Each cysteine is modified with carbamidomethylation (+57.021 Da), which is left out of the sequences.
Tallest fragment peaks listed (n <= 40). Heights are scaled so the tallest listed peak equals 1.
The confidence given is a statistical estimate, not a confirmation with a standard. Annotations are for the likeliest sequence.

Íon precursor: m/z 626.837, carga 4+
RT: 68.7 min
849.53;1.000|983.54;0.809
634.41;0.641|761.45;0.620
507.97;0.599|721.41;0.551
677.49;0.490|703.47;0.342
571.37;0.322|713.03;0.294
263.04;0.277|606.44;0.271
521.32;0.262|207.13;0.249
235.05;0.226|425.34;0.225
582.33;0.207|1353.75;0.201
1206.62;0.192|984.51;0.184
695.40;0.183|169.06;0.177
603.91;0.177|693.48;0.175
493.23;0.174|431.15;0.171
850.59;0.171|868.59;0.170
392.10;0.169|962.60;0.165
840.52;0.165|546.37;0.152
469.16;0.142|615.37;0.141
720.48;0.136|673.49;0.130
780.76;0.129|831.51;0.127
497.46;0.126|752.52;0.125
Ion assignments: y5 = 615.37, y6 +H = 752.52, y7 +P = 849.53, y7++ = 425.34, y8 +L = 962.60, y10 +DE = 1206.62, y10++ = 603.91, y11 +F = 1353.75, y11++ = 677.49, y12++ +A = 713.03, y13++ +P = 761.45, y13+++ = 507.97, b5 = 521.32, b6 +L = 634.41, b7 +S = 721.41, b8 +F = 868.59, b9 +D = 983.54, y7-H2O = 831.51, b7-H2O = 703.47, a6 = 606.44, a7 = 693.48, a8 = 840.52, y9++ or y14+++ = 546.37, y7 13C = 850.59, b9 13C = 984.51
Peptide: GSR(+10)PLLSFDPAFDELPHYALLK(+8) (confidence 99%)
Modifications: a heavy SILAC label on R3 and a heavy SILAC label on K22
Theoretical neutral mass: 2503.3230 Da
Bond coverage: 12 of 21
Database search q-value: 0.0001
From protein: Ribosome biogenesis protein BRX1 homolog (BRIX1, Q8TDN6)
Location: 161-182
Protein's organism: Homo sapiens
Observed mass: 2503.319 Da
Stretches of unproven order: G1-L5, D13-E14, Y18-K22

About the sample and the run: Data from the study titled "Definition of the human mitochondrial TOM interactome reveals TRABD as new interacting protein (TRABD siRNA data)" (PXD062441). The sample was prepared from Homo sapiens. Conditions of this sample: strain: HEK293 Flp-In T-REx; material: whole cell lysate; medium: SILAC DMEM high glucose with 10% dialyzed FBS; time: 72 h after siRNA transfection; silac mix: TRABD siRNA versus non-targeting siRNA. The digesting enzyme was trypsin. Note that the data were acquired on Orbitrap Ascend with HCD fragmentation. Fragment m/z values are accurate only to about 0.5.